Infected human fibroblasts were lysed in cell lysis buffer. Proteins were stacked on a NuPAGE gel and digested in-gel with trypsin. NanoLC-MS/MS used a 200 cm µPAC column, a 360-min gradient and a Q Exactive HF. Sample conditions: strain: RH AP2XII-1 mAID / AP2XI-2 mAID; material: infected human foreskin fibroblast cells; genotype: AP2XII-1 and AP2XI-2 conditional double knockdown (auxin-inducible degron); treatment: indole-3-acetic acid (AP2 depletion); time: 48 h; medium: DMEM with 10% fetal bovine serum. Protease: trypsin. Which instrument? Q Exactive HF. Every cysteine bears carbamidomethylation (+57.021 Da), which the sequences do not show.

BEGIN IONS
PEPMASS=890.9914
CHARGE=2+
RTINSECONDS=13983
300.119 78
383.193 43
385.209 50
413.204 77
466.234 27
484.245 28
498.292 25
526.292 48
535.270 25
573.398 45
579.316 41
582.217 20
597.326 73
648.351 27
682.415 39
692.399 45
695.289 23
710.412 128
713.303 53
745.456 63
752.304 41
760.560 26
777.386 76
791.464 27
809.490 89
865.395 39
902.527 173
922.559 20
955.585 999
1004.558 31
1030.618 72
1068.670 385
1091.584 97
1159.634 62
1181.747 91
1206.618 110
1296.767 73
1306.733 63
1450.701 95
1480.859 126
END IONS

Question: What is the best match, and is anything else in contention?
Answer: DANPSDILPLGDTILVK (confidence 0.99)

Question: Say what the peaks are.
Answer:
ion	m/z
int(PSD)	300.119
int(PLGD)	383.193
int(PSDI)	413.204
y5	573.398
b6-H2O	582.217
int(PLGDTI)	597.326
y13²⁺	692.399
b7-H2O	695.289
b7	713.303
y7	745.456
y9	955.585
y10	1068.670
y11	1181.747
y12	1296.767
y14	1480.859

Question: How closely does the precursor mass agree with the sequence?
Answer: Calculated m/z 890.9882 implies an error of +3.6 ppm.